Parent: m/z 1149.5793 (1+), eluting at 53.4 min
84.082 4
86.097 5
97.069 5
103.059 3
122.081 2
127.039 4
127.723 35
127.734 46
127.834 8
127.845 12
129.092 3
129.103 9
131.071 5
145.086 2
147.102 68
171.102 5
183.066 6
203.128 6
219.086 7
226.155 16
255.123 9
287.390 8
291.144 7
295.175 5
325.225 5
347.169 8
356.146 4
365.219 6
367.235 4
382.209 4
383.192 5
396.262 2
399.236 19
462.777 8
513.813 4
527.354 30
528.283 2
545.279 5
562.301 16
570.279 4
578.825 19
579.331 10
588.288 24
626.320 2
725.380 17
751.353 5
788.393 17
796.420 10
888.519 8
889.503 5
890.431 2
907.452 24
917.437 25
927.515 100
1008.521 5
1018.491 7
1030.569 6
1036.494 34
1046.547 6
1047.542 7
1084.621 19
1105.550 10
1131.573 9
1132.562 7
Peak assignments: 588.288 -> y5, 751.353 -> y6, 907.452 -> y7, 1036.494 -> y8, 399.236 -> b3, 562.301 -> b4, 788.393 -> b6, 917.437 -> b7, 1018.491 -> b8, 570.279 -> y5-H2O, 890.431 -> y7-NH3, 545.279 -> b4-NH3, 1131.573 -> precursor-H2O, 1132.562 -> precursor-NH3, 356.146 -> int. PEE, 86.097 -> L/I immonium
Candidate: IERYPEETL [secure, 99%]
Molecular formula: C51H80N12O18
Intensity explained: 27%
Bonds covered: 7 of 8
Protein match: DNA-dependent protein kinase catalytic subunit (PRKDC, P78527)
Measured neutral mass: 1148.572 Da
Order taken from the database: P5-E6

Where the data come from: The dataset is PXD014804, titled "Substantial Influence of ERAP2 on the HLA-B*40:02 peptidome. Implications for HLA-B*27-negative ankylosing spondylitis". Species of origin: Homo sapiens. Sample details: strain: HMy2.C1R transfected with HLA-B*40:02; material: B lymphoblastoid cells; extract: HLA class I-bound peptides (W6/32 immunoaffinity, acid elution). Enzyme: none (no digestion step). The instrument was Q Exactive, and the fragmentation method was HCD.